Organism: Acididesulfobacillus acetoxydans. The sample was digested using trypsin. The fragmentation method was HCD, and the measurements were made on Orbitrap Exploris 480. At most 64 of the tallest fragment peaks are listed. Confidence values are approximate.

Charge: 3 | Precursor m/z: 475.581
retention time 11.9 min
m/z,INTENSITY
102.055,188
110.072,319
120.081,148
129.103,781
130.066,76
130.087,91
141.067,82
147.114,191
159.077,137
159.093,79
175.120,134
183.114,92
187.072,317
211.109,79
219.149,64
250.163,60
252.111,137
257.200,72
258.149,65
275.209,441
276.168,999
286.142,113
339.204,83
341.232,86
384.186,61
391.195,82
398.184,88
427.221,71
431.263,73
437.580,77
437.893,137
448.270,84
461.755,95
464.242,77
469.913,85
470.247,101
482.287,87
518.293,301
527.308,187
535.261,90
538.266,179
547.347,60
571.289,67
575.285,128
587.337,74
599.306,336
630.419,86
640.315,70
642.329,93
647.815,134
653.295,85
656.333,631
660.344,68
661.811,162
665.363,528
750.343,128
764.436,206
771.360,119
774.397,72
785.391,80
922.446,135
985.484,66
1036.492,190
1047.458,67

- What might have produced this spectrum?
    LNKRYPDFDTR [secure]

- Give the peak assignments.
  F immonium = 120.081, y1 = 175.120, b2-NH3 = 211.109, y2 = 276.168, b3-NH3 = 339.204, y3 = 391.195, KRY internal = 448.270, precursor-NH3(3+) = 469.913, precursor-NH3(3+)+i = 470.247, y8(2+) = 535.261, y4 = 538.266, b9(2+) = 575.285, y9(2+) = 599.306, y10-NH3(2+) = 647.815, y5 = 653.295, y10(2+) = 656.333, y6 = 750.343
Looks chimeric with: RIAWEEAEHASK, charge 3, m/z 476.25; its peaks: y1 = 147.114, b3 = 341.232, y5 = 571.289, y6 = 642.329, b8 = 985.484